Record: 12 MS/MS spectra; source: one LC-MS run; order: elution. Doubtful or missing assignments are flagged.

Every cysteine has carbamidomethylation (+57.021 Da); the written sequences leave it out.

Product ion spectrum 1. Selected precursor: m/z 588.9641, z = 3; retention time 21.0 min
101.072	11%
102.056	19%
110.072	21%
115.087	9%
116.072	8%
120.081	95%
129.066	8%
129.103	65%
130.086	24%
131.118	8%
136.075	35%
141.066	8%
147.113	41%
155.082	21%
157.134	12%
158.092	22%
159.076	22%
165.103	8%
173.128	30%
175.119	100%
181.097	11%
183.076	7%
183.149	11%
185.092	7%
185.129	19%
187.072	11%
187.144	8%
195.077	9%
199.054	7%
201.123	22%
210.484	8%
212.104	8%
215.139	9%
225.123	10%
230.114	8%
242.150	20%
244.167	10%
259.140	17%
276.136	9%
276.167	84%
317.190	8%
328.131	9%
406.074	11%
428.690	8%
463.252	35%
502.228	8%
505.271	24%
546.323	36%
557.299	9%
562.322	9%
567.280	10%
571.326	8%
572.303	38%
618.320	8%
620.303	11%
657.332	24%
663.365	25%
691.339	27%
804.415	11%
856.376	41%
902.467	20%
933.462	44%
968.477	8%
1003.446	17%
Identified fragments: 101.07 Imm-Q | 102.06 Imm-E | 120.08 Imm-F | 129.10 y1-H2O | 130.09 y1-NH3 | 147.11 y1 | 428.69 b7++ | 463.25 y4 | 502.23 b8++ | 562.32 y5 | 663.37 y6 | 856.38 b7 | 1003.45 b8
Top candidate: KRPEDDDFVTVTQSK
Reliability: fairly high
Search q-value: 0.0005; Organism: Phaeodactylum tricornutum; Neutral mass: 1763.870 Da; Order not shown by the fragments: K1-D7, T12-S14

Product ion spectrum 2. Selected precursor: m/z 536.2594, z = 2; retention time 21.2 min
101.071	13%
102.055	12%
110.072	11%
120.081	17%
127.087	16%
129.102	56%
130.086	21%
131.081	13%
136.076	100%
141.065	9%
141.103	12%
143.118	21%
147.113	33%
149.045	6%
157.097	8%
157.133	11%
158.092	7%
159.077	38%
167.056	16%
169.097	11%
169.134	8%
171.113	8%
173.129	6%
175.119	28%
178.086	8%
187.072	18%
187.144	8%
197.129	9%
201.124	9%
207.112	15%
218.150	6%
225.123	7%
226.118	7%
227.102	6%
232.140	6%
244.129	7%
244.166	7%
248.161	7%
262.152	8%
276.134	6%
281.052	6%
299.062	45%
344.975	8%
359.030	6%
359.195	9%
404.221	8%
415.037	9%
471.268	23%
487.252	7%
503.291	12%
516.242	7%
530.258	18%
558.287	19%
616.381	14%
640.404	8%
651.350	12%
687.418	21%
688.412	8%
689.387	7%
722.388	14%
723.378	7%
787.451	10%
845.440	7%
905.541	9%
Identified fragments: 101.07 Imm-Q | 120.08 Imm-F | 129.10 y1-H2O | 130.09 y1-NH3 | 136.08 Imm-Y | 147.11 y1 | 159.08 a2 | 187.07 b2 | 244.13 y4-NH3++ | 248.16 y2 | 359.20 y3-NH3 | 487.25 y4-NH3 | 651.35 y5 | 722.39 y6
Top candidate: DAYAFQQTK
Reliability: high
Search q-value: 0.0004; Organism: Phaeodactylum tricornutum; Neutral mass: 1070.504 Da; Order not shown by the fragments: D1-A2, F5-Q7

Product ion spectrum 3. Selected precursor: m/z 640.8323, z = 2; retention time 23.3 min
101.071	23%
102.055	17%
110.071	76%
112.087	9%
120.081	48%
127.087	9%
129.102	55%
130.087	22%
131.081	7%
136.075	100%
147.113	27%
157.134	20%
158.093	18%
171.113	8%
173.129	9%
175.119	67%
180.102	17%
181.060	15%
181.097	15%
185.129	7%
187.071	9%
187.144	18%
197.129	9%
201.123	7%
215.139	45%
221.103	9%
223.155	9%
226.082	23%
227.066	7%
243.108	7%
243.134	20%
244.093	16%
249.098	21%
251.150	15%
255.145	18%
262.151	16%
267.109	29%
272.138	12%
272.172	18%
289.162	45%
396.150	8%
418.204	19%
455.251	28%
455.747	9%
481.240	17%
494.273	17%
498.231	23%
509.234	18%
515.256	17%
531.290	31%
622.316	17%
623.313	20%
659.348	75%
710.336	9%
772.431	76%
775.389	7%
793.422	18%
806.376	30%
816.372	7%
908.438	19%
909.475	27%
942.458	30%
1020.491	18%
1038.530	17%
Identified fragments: 101.07 Imm-Q | 102.06 Imm-E | 110.07 Imm-H | 112.09 Imm-R-NH3 | 158.09 y1-NH3 | 175.12 y1 | 215.14 a2 | 243.13 b2 | 272.14 y2-NH3 | 289.16 y2 | 396.15 EEH internal | 418.20 y3 | 455.25 y7++ | 481.24 a4 | 509.23 b4 | 531.29 y4 | 622.32 b5 | 659.35 y5 | 772.43 y6 | 1038.53 y8
Top candidate: LEEHLQLENR
Reliability: high
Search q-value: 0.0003; Organism: Phaeodactylum tricornutum; Neutral mass: 1279.650 Da; Order not shown by the fragments: L1-E2

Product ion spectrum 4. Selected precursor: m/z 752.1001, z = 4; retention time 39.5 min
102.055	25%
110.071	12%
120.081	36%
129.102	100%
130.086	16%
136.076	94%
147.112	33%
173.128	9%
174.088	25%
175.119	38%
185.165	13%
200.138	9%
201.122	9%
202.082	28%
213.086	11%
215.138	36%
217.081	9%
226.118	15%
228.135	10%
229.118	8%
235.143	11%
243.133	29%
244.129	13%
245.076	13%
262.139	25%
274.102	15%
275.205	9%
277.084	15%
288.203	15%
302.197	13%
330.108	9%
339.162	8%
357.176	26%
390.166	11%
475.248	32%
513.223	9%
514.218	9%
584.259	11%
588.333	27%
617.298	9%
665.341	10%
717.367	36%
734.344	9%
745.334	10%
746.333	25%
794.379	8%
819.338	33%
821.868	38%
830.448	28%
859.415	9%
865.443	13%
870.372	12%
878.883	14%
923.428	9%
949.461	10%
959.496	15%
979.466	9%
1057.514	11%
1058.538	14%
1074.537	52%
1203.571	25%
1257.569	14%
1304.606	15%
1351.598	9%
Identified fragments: 102.06 Imm-E | 110.07 Imm-H | 129.10 y1-H2O | 130.09 y1-NH3 | 136.08 Imm-Y | 147.11 y1 | 215.14 a2 | 243.13 b2 | 275.21 y2 | 339.16 b3-H2O | 357.18 b3 | 390.17 LM[Oxidation]E internal | 617.30 b5 | 665.34 y6 | 746.33 b6 | 794.38 y7 | 821.87 y15++ | 859.42 b7 | 870.37 y16-NH3++ | 878.88 y16++ | 923.43 y8 | 1351.60 y12
Top candidate: IENLM[Oxidation]EIQYVNPGHNNAEEESSSEKK
Reliability: high
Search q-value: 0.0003; Organism: Phaeodactylum tricornutum; Neutral mass: 3004.371 Da; Order not shown by the fragments: I1-E2, L4-M5, Q8-V10, P12-H14, N15-E18, S21-E24

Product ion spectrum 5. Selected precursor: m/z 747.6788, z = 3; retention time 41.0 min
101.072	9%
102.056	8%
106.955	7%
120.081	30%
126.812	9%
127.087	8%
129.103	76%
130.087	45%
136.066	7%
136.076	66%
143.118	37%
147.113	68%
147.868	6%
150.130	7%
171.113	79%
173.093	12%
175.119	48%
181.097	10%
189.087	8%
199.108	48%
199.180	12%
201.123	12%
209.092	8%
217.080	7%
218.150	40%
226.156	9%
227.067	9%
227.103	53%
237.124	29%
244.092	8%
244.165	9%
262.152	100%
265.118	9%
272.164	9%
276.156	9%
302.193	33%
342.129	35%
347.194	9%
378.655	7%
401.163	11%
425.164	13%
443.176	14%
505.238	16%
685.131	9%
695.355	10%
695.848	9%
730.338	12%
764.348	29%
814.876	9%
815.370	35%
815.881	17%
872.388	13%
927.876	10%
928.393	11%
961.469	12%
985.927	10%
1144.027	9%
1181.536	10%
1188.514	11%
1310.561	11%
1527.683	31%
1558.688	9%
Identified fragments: 102.06 Imm-E | 129.10 y1-H2O | 130.09 y1-NH3 | 136.08 Imm-Y | 143.12 a2 | 147.11 y1 | 171.11 b2 | 201.12 y2-NH3 | 218.15 y2 | 244.17 a3 | 272.16 b3 | 342.13 PED internal | 347.19 y3 | 443.18 TPED internal | 764.35 y12++ | 814.88 y13++ | 872.39 y14++ | 928.39 y15-NH3++ | 1188.51 y9 | 1527.68 y12
Top candidate: VATPEDTPELYYRDEDEAK
Reliability: high
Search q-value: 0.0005; Organism: Phaeodactylum tricornutum; Neutral mass: 2240.015 Da; Order not shown by the fragments: V1-A2, P4-E5, P8-L10, Y11-D16

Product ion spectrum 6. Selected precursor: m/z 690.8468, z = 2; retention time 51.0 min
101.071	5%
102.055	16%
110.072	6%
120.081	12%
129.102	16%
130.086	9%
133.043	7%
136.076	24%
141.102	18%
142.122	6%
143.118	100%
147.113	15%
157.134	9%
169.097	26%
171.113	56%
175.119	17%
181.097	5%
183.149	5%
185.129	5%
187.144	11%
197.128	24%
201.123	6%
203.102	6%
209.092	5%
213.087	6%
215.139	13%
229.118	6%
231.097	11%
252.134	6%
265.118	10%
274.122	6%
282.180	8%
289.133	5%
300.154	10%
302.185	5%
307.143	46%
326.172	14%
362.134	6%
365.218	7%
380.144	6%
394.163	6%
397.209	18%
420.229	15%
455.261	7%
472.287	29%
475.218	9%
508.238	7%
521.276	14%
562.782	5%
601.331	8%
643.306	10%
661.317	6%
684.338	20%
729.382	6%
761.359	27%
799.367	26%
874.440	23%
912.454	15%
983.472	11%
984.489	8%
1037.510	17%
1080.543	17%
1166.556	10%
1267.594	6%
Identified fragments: 102.06 Imm-E | 133.04 Imm-C(cam) | 136.08 Imm-Y | 175.12 y1 | 187.14 a2 | 197.13 b2-H2O | 215.14 b2 | 326.17 b3-H2O | 394.16 TEY internal | 455.26 y4-NH3 | 472.29 y4 | 601.33 y5 | 761.36 y6 | 874.44 y7 | 1037.51 y8 | 1166.56 y9 | 1267.59 y10
Top candidate: ITEYLCEPLSR
Reliability: high
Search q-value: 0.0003; Organism: Phaeodactylum tricornutum; Neutral mass: 1379.679 Da; Order not shown by the fragments: P8-S10

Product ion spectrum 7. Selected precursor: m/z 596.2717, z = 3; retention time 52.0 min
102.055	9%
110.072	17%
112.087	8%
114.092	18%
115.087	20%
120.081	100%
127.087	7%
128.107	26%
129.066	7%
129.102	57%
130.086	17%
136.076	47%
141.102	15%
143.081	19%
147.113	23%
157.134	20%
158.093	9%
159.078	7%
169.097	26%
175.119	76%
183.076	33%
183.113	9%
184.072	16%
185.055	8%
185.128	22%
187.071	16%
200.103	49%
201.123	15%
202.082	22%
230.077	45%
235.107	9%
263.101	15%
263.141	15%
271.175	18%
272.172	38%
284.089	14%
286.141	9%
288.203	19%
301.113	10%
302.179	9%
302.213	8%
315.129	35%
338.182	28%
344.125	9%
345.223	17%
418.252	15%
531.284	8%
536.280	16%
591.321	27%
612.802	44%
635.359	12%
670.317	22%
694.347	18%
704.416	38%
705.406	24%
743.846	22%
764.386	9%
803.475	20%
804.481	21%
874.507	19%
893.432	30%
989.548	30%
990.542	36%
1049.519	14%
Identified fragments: 102.06 Imm-E | 112.09 Imm-R-NH3 | 120.08 Imm-F | 158.09 y1-NH3 | 175.12 y1 | 202.08 a2 | 230.08 b2 | 284.09 b3-NH3 | 301.11 b3 | 418.25 y3 | 612.80 y10++ | 670.32 y11++ | 743.85 y12++
Top candidate: NDAFDFNTSLEDSRR
Reliability: fairly high
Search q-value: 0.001; Organism: Phaeodactylum tricornutum; Neutral mass: 1785.793 Da; Order not shown by the fragments: N1-D2, F6-D12, S13-R14

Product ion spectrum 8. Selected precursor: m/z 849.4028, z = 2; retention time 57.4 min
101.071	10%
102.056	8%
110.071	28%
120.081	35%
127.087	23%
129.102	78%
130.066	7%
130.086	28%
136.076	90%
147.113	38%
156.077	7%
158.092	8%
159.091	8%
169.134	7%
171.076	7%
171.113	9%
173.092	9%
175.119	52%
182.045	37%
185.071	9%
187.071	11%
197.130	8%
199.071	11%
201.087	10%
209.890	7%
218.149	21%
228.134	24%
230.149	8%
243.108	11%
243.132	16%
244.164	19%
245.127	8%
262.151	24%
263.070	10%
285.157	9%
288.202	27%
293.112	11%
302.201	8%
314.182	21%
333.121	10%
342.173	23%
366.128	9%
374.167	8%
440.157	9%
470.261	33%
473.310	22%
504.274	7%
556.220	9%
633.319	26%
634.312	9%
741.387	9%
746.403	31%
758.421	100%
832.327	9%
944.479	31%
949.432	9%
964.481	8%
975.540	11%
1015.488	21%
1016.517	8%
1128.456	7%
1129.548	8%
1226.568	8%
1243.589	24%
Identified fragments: 102.06 Imm-E | 110.07 Imm-H | 120.08 Imm-F | 129.10 y1-H2O | 130.09 y1-NH3 | 136.08 Imm-Y | 147.11 y1 | 187.07 b2 | 218.15 y2 | 556.22 b5 | 832.33 b7
Top candidate: GETMHFEYISDAVAK
Reliability: low
Neutral mass: 1696.791 Da

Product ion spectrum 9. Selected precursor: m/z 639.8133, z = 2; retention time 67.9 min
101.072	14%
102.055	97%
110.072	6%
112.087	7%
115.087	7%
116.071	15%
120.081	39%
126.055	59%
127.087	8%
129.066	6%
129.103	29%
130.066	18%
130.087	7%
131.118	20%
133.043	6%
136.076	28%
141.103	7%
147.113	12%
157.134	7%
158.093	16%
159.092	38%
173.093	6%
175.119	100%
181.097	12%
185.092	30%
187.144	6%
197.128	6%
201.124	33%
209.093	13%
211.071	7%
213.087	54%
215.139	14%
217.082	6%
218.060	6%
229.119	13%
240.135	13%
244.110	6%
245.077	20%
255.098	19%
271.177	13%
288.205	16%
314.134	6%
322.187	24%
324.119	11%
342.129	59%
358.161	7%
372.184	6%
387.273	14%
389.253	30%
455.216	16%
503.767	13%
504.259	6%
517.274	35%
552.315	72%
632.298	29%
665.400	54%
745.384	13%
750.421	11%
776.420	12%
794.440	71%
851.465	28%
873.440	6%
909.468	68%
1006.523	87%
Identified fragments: 102.06 Imm-E | 112.09 Imm-R-NH3 | 116.07 a1 | 136.08 Imm-Y | 158.09 y1-NH3 | 175.12 y1 | 185.09 PD-CO internal | 187.14 TL-CO internal | 197.13 TL-H2O internal | 213.09 PD internal | 215.14 TL internal | 217.08 DE-CO internal | 245.08 DE internal | 255.10 b2-H2O | 271.18 y2-NH3 | 288.21 y2 | 324.12 EPD-H2O internal | 342.13 EPD internal | 358.16 DEL internal | 389.25 y3 | 455.22 PDEL internal | 503.77 y8++ | 552.32 y4 | 665.40 y5 | 794.44 y6 | 909.47 y7 | 1006.52 y8
Top candidate: [Acetyl]-TEPDELYTLR
Reliability: high
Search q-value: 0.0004; Organism: Phaeodactylum tricornutum; Neutral mass: 1277.612 Da; Order not shown by the fragments: T1-E2

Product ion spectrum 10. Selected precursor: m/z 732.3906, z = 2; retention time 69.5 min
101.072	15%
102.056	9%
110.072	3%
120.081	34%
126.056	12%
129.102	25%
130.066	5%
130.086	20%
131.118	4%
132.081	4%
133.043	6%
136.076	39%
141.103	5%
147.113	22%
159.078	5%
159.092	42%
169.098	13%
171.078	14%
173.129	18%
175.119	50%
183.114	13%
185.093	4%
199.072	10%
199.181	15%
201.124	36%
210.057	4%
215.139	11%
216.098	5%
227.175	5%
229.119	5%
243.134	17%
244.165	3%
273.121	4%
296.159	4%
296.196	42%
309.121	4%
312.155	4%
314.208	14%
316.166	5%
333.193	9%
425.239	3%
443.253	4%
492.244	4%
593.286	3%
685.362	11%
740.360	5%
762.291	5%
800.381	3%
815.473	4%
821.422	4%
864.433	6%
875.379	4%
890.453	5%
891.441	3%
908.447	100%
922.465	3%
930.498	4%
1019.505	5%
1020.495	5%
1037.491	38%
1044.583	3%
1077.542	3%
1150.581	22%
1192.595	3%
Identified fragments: 102.06 Imm-E | 120.08 Imm-F | 141.10 PA-CO internal | 169.10 PA internal | 173.13 a2 | 175.12 y1 | 183.11 b2-H2O | 199.18 II-CO internal | 201.12 b2 | 215.14 IE-CO internal | 227.18 II internal | 243.13 IE internal | 273.12 y2-NH3 | 296.20 b3-H2O | 314.21 b3 | 316.17 PAF internal | 443.25 SIIE internal | 492.24 y4 | 593.29 y5 | 740.36 y6 | 908.45 y8 | 1037.49 y9 | 1150.58 y10
Top candidate: ISIIEPAFTTTDR
Reliability: high
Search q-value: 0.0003; Organism: Phaeodactylum tricornutum; Neutral mass: 1462.767 Da; Order not shown by the fragments: I1-S2, P6-A7, T10-D12

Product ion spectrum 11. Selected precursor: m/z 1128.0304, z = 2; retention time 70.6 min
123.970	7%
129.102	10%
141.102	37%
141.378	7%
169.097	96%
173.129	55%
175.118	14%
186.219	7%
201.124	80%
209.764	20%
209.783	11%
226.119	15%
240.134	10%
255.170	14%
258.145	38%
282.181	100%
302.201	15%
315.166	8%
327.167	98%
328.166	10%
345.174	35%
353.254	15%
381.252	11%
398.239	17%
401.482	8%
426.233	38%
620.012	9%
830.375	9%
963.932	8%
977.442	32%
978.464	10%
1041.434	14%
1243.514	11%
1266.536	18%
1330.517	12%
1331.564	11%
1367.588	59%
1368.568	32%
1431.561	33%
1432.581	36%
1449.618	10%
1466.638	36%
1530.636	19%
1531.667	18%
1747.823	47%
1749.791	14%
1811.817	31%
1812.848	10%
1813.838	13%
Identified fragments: 173.13 a2 | 175.12 y1 | 201.12 b2 | 240.13 b3-H2O | 258.15 b3 | 282.18 PAI internal | 327.17 b4-H2O | 345.17 b4 | 426.23 b5-H2O | 830.38 y8-CH4SO | 977.44 y9-CH4SO | 1041.43 y9 | 1243.51 y11 | 1266.54 y12-CH4SO | 1330.52 y12 | 1431.56 y13 | 1466.64 y14-CH4SO | 1530.64 y14 | 1747.82 y17-CH4SO | 1811.82 y17
Top candidate: SLGSVPAIVTSSDFGNSANM[Oxidation]ER
Reliability: fairly high
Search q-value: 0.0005; Organism: Phaeodactylum tricornutum; Neutral mass: 2254.046 Da; Order not shown by the fragments: S1-L2, P6-I8, S12-D13, F14-E21

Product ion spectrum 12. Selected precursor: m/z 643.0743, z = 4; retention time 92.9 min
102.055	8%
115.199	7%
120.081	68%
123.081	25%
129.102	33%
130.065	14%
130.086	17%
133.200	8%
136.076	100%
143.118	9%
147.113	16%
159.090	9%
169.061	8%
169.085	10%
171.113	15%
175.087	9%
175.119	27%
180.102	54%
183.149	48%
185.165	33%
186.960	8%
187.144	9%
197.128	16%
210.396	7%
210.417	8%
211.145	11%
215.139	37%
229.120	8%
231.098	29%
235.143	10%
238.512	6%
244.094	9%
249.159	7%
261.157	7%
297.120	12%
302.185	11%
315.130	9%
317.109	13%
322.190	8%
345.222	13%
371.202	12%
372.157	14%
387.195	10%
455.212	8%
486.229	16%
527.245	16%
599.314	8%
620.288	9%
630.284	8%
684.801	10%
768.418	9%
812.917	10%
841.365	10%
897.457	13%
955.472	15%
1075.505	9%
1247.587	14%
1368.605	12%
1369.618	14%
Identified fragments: 102.06 a1 | 129.10 y1-H2O | 130.09 y1-NH3 | 136.08 Imm-Y | 147.11 y1 | 169.06 b2-H2O | 297.12 b3-H2O | 315.13 b3 | 317.11 SGGD internal | 371.20 y3 | 486.23 y4 | 527.25 PISGGD internal | 599.31 y5 | 841.37 b9 | 955.47 y8 | 1247.59 y10
Top candidate: EGQPISGGDVIGIVYENELIDSHK
Reliability: fairly high
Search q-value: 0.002; Organism: Phaeodactylum tricornutum; Neutral mass: 2568.268 Da; Order not shown by the fragments: E1-Q3, P4-D9, V10-V14, Y15-E16, N17-L19, S22-H23

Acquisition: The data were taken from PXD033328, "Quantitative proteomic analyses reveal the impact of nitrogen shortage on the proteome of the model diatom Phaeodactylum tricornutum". Sample organism: Phaeodactylum tricornutum. The study provides a reference proteome of the model diatom Phaeodactylum tricornutum under nitrogen shortage. Cells were grown for 7 days in triplicate flasks in nitrogen-rich (10N10P) or nitrate-free (00N10P) artificial seawater medium, and proteomes were compared by label-free quantitative proteomics. Sample details: strain: Pt1 CCMP2561; material: cells; time: 7 days. Protease: trypsin. Note that the data were acquired on Q Exactive HF with HCD fragmentation.